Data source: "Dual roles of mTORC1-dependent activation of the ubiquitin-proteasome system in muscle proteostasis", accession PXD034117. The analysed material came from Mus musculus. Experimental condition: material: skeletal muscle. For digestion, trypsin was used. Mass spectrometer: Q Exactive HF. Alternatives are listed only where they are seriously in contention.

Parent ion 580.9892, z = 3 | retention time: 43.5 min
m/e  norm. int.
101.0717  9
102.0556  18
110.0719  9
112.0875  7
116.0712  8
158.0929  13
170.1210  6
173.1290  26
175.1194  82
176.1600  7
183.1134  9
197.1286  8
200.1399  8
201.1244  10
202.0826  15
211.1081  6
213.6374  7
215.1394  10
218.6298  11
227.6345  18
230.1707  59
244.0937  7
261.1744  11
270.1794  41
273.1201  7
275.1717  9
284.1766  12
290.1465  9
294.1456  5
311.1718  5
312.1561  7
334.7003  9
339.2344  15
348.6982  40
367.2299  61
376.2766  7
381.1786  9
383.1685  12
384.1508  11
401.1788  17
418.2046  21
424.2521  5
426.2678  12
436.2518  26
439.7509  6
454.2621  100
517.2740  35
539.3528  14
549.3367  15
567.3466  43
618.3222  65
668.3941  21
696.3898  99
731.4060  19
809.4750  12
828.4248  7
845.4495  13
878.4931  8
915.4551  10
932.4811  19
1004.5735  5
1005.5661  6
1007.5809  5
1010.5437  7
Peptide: [TMT6plex]-HSLELSNLTVQDR (almost certain)
PTMs: a TMT 6/10/11-plex tag on the N-terminus
Calculated mass: 1739.9369 Da
Mass error: +5.1 ppm
Cleavages seen: 12 of 12
Order not fixed by the main ion series: none
Peak labels: 175.1194 is y1, 290.1465 is y2, 418.2046 is y3, 517.2740 is y4, 618.3222 is y5, 731.4060 is y6, 845.4495 is y7, 932.4811 is y8, 367.2299 is b1, 454.2621 is b2, 227.6345 is b2²⁺, 567.3466 is b3, 284.1766 is b3²⁺, 696.3898 is b4, 348.6982 is b4²⁺, 809.4750 is b5, 1010.5437 is b7, 158.0929 is y1-NH3, 273.1201 is y2-NH3, 401.1788 is y3-NH3, 828.4248 is y7-NH3, 915.4551 is y8-NH3, 436.2518 is b2-H2O, 218.6298 is b2-H2O²⁺, 549.3367 is b3-H2O, 275.1717 is b3-H2O²⁺, 878.4931 is b6-H2O, 439.7509 is b6-H2O²⁺, 339.2344 is a1, 426.2678 is a2, 539.3528 is a3, 668.3941 is a4, 173.1290 is SL-CO internal, 183.1134 is SL-H2O internal, 197.1286 is LT-H2O internal, 201.1244 is SL internal, 202.0826 is SN internal, 215.1394 is LT internal, 244.0937 is QD internal, 101.0717 is imm Q, 102.0556 is imm E, 110.0719 is imm H, 112.0875 is imm R-NH3, 230.1707 is cleaved tag